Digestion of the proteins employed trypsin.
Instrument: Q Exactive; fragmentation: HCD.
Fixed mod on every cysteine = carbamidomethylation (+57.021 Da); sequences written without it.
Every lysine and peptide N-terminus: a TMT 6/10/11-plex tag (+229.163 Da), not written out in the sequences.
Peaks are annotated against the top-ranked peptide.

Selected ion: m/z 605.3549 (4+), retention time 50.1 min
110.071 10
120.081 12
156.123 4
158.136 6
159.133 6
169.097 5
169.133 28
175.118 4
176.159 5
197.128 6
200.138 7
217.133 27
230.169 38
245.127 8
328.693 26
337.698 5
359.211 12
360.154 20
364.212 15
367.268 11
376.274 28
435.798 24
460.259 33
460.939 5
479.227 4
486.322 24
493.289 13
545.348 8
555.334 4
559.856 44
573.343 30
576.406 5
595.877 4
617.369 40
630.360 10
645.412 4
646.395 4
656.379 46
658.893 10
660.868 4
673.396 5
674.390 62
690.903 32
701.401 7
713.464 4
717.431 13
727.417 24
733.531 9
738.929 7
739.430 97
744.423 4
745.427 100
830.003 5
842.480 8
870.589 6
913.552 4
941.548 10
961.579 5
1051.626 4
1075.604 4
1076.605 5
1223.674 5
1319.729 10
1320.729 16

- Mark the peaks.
  376.274: y1 +K
733.531: y2 +K
367.268: y2 2+
870.589: y3 +H
435.798: y3 2+
486.322: y4 2+ +T
559.856: y5 2+ +F
617.369: y6 2+ +D
690.903: y7 2+ +F
460.939: y7 3+
739.430: y8 2+ +P
493.289: y8 3+
359.211: b1 +E
460.259: b2 +T
573.343: b3 +I
674.390: b4 +T
745.427: b5 +A
842.480: b6 +P
941.548: b7 +V
555.334: b3-H2O
656.379: b4-H2O
727.417: b5-H2O
545.348: a3
646.395: a4
717.431: a5
913.552: a7
169.097: int(AP)
169.133: int(PV-CO)
197.128: int(PV)
217.133: int(PF-CO)
245.127: int(PF)
360.154: int(PFD)
110.071: H immonium
120.081: F immonium
230.169: whole tag

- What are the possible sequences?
  ETITAPVPFDFTHKK - 0.99

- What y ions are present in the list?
  y1, y2, y3, y4, y5, y6, y7 and y8.

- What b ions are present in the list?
  b1, b2, b3, b4, b5, b6 and b7.

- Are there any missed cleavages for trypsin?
  Number missed: 1, directly after K14.